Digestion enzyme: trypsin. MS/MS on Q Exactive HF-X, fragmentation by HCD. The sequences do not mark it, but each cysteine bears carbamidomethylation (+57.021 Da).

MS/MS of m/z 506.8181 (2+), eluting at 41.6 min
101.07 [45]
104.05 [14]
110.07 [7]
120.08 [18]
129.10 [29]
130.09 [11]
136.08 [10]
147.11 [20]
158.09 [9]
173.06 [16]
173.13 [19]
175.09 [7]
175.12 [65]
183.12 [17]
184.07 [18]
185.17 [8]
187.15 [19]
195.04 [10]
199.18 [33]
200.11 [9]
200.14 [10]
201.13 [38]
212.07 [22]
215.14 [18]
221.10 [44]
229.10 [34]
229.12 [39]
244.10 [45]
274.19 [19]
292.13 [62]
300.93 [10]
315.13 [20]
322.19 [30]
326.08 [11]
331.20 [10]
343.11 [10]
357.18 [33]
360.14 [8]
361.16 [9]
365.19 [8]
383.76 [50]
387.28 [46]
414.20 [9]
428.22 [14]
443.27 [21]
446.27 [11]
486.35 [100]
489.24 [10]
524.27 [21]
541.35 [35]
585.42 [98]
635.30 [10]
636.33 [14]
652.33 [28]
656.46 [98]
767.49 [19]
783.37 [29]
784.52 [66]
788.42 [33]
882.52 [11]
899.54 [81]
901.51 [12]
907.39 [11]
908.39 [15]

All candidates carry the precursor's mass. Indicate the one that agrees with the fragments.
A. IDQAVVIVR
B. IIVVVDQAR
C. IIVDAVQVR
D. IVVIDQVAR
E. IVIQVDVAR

A
b and y ions that find a matching peak: 10 for A, 3 for B, 3 for C, 2 for D and 2 for E.

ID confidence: 0.99
What each peak is: Imm-Q 101.07 | y1-NH3 158.09 | y1 175.12 | a2 201.13 | b2 229.12 | y2 274.19 | DQA internal 315.13 | b3 357.18 | y3 387.28 | DQAV internal 414.20 | b4 428.22 | y4 486.35 | y5 585.42 | y6 656.46 | y7-NH3 767.49 | y7 784.52 | y8-NH3 882.52 | y8 899.54